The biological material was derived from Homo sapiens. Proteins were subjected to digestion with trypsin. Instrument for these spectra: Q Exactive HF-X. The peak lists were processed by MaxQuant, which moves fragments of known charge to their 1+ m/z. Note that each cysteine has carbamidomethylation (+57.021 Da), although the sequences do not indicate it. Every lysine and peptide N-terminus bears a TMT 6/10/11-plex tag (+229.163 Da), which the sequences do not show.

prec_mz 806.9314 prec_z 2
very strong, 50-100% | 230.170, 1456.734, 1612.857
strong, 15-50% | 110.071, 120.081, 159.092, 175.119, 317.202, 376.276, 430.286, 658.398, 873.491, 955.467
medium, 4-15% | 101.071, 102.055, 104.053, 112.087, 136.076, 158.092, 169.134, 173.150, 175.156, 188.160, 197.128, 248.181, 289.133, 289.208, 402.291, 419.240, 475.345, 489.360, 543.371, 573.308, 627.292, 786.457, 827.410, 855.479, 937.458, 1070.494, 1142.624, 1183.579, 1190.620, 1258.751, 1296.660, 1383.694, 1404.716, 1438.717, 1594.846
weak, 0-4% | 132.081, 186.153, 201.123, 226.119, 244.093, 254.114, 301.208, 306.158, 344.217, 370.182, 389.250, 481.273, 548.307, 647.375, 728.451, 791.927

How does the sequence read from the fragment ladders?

In neutral form, the 2+ precursor at m/z 806.9314 has a mass of 1611.848 Da.

y fragments, read from the C-terminus, starting with one water and one proton (19.018):
y1 175.119: +156.101 = R
y2 306.158: +131.039 = M
y 627.292: +321.134 = an open gap
y 827.410: +200.118 = a gap that fits L/I + S, or T + V (order open)
y 955.467: +128.057 = Q
y 1070.494: +115.027 = D
y 1183.579: +113.085 = L/I
y 1296.660: +113.081 = L/I
From the final y ion to the whole peptide (MH+): 316.20 = S with the terminal +229.16

Starting from a proton (1.007), the b series reads from the N-terminus:
b1 317.202: +316.195 = S with the terminal +229.16
b2 430.286: +113.084 = L/I
b3 543.371: +113.085 = L/I
b4 658.398: +115.027 = D
b5 786.457: +128.059 = Q
b6 873.491: +87.034 = S

The complement of y 627.292 lies 113.08 from b 873.491: L/I

Sequence with mass gaps: SLLDQSL[321.134 Da]MR. Any L could be I.

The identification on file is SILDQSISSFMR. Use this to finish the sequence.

321.134 Da is SSF, whose residues add up to 321.132.
Peptide mass: 1611.849 Da (calculated).

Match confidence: 0.99
Matched peaks:
| m/z | ion |
|---|---|
| 175.119 | y1 |
| 306.158 | y2 |
| 627.292 | y5 |
| 827.410 | y7 |
| 955.467 | y8 |
| 1070.494 | y9 |
| 1183.579 | y10 |
| 1296.660 | y11 |
| 317.202 | b1 |
| 430.286 | b2 |
| 543.371 | b3 |
| 658.398 | b4 |
| 786.457 | b5 |
| 873.491 | b6 |
| 158.092 | y1-NH3 |
| 289.133 | y2-NH3 |
| 937.458 | y8-H2O |
| 855.479 | b6-H2O |
| 1142.624 | b9-H2O |
| 289.208 | a1 |
| 402.291 | a2 |
| 1612.857 | precursor |
| 101.071 | Q immonium |
| 104.053 | M immonium |
| 112.087 | R-NH3 immonium |
| 120.081 | F immonium |
| 230.170 | whole tag |